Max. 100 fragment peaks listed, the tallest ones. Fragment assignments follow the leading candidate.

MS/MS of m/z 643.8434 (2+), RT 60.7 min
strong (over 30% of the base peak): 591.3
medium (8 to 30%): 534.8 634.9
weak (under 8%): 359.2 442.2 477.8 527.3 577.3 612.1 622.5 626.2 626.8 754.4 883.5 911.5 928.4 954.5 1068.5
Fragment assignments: 634.9 = prec-18^2 | 1068.5 = b8 | 359.2 = b1 | 954.5 = b7 | 883.5 = b6 | 622.5 = b4-18 | 754.4 = b5 | 527.3 = b3 | 928.4 = y9 | 911.5 = y9-17
Ranked matches:
1. (tmt)-EPALNEANLS | 99%
Monoisotopic mass: 1285.6717 Da
Bond coverage: 6 of 9
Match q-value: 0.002
Protein match: Proteasome activator complex subunit 1 (PSME1, Q06323)
Position in protein: 46-55
Cleavage: one end was not made by the enzyme
Residues the ladder does not order: P2-A3, L4-N5, L9-S10

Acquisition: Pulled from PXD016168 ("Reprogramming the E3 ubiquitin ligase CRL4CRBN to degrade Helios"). The sample comes from Homo sapiens. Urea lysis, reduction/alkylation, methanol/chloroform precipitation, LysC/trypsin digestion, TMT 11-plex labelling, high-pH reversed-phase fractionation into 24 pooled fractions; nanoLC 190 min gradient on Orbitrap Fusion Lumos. Sample conditions: run type: fraction series; strain: Jurkat; material: cells; health: T-cell acute lymphoblastic leukemia cell line; time: 4 hours; tmt channels: vehicle (DMSO) x3, ALV1 1 µM, ALV2 1 µM; fraction: 4. The protein sample was treated with trypsin for digestion. MS/MS on Orbitrap Fusion Lumos, fragmentation by CID. The fragment scans are low resolution (about ±0.5 m/z).